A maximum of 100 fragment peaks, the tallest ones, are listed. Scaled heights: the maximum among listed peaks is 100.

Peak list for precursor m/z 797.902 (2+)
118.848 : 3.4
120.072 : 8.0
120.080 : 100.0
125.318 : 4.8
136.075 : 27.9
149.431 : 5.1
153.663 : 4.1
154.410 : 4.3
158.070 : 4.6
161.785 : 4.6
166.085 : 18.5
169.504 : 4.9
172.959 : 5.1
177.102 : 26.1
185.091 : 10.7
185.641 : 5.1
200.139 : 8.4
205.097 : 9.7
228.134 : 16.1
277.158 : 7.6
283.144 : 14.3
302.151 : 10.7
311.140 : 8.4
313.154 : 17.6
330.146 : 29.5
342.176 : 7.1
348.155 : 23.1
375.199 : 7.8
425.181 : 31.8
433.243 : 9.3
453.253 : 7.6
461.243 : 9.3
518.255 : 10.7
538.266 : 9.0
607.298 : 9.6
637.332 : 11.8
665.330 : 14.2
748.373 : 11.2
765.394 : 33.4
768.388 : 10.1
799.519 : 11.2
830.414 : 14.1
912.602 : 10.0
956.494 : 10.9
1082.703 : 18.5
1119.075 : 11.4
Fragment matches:
166.09: y_1+ +F
313.15: y_2+ +F
830.41: y_7+
311.14: b_2+ +FY
425.18: b_3+ +N
538.27: b_4+ +I
765.39: b_6+ +NL
748.37: b_6-NH3+
283.14: a_2+
177.10: int GF-CO
185.09: int PS
200.14: int NI-CO
205.10: int GF
228.13: int NI
330.15: int PSY-H2O
342.18: int NIN
348.16: int PSY
665.33: int PSYLGF
120.08: imm. F
136.08: imm. Y
Interpretation: FYNINLPSYLGFF
Conf.: firm
Close rivals: none
Mods: none; Calculated mass: 1593.7868 Da; Cleavages seen: 6 of 12; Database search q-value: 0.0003; Organism: Staphylococcus aureus; Measured neutral mass: 1593.789 Da; Specificity: one end was not made by the enzyme; Residues whose order the peaks leave open: F1-Y2, N5-L6, P7-G11

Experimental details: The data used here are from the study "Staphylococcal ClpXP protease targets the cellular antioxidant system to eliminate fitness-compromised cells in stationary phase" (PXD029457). In terms of species, the sample is from Staphylococcus aureus. Proteins were digested with trypsin. MS/MS acquired on Orbitrap Fusion Lumos.